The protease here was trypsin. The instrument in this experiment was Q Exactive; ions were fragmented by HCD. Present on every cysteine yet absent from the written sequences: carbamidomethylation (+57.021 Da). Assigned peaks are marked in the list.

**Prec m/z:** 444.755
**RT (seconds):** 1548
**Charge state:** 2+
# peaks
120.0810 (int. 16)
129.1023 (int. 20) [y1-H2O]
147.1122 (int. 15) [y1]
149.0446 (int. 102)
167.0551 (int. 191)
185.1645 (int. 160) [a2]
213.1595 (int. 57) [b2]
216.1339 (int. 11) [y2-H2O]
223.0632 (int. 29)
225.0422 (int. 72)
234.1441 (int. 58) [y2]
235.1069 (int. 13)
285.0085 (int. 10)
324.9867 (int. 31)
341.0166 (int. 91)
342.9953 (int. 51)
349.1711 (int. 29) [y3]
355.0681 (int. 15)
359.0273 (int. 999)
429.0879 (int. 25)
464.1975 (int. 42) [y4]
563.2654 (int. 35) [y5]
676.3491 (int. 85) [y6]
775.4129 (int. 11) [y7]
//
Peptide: LVLVDDSK
Chance of being right: 0.99
Modifications: none; Monoisotopic mass: 887.4964 Da; Matched intensity: 24%; Cleavages seen: 7 of 7; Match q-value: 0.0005